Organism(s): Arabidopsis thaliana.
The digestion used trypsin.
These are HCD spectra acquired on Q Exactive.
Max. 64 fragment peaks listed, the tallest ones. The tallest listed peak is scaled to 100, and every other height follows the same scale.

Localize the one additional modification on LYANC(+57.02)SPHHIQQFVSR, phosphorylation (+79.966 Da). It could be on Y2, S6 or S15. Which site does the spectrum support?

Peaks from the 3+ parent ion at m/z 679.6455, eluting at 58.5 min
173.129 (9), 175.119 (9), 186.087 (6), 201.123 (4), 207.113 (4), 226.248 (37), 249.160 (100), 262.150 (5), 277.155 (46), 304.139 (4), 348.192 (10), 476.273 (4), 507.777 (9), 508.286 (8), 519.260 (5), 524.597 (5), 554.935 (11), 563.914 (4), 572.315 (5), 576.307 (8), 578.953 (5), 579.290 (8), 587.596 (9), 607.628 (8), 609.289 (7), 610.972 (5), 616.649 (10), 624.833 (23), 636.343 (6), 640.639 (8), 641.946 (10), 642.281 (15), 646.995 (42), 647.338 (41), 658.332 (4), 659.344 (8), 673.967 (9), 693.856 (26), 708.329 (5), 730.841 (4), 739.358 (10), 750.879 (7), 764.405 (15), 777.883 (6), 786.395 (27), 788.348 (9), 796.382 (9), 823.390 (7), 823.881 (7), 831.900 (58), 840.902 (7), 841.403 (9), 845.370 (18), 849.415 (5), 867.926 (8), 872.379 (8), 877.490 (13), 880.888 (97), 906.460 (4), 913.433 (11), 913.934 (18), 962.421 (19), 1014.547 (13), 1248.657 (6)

Fits S6, not Y2: b2 at 277.155, y13++ at 845.370 and y14++ at 880.888. There is a fit between y10++ at 624.833, y6 at 764.405 and y8 at 1014.547 and S6, and none between y10++ at 624.833, y6 at 764.405 and y8 at 1014.547 and S15. The modification sits at S6, so the peptide is LYANC(+57.02)S(+79.97)PHHIQQFVSR.

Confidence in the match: very strong
Assigned peaks:
175.12	y1
186.09	internal AN
249.16	a2
262.15	y2
277.16	b2
348.19	b3
507.78	y8++
508.29	y4
563.91	y13+++
576.31	y9++
587.60	y14+++
624.83	y10++
636.34	y5
641.95	y15+++
642.28	y15+++ iso1
659.34	y11-H3PO4++
673.97	p-NH3+++
708.33	y11++
739.36	y12-H3PO4++
764.41	y6
788.35	y12++
796.38	y13-H3PO4++
831.90	y14-H3PO4++
845.37	y13++
872.38	y14-NH3++
877.49	y7
880.89	y14++
913.43	y15-H3PO4++
913.93	y15-H3PO4++ iso1
962.42	y15++
1014.55	y8
1248.66	y10